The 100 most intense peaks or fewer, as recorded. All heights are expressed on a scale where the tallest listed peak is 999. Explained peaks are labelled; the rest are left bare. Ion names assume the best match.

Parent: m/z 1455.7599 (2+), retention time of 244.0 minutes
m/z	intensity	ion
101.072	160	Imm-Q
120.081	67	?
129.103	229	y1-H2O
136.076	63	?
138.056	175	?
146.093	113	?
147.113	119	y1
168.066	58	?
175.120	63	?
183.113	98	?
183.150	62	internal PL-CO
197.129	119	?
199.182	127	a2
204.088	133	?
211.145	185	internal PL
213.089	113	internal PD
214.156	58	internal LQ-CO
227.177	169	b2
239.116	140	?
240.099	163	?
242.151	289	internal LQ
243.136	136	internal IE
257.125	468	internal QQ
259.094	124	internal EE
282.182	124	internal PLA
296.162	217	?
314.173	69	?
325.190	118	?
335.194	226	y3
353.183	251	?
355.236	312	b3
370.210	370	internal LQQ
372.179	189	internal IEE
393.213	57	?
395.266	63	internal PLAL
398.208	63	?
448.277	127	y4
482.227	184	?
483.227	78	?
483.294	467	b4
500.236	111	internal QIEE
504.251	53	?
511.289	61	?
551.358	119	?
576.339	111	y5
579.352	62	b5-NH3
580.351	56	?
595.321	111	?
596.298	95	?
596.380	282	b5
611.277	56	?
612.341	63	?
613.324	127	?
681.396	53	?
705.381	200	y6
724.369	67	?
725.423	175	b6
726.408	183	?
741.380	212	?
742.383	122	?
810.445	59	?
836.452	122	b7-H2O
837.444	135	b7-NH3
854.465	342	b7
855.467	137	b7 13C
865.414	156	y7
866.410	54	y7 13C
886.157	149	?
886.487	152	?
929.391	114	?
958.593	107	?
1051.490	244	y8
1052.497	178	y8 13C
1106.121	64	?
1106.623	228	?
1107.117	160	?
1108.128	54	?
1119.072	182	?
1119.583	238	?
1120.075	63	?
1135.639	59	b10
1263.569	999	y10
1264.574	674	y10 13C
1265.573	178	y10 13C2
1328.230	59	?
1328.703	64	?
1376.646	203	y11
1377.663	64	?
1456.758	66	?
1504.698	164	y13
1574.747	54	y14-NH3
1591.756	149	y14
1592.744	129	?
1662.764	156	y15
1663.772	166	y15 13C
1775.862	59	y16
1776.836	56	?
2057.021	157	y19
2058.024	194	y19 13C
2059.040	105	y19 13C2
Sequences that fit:
- ILQQIEEPLALASGALPDWC(+57.02)EQLTSK	confident, 99%
Mods: carbamidomethylation on C20
Elemental formula: C129H208N32O42S
Calculated monoisotopic mass: 2909.4845 Da
Mass error: +7.1 ppm
Cleavages seen: 19 of 25
Protein match: E3 ubiquitin-protein ligase HECTD1 (HECTD1, Q9ULT8)
Protein's organism: Homo sapiens
Neutral mass: 2909.505 Da
Order not shown by the fragments: P8-A10, G14-A15, P17-D18, T24-S25

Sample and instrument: Species: Homo sapiens. Sample details: material: cell line; strain: IOSE397. The peptides result from digestion with trypsin. Which fragmentation method? HCD.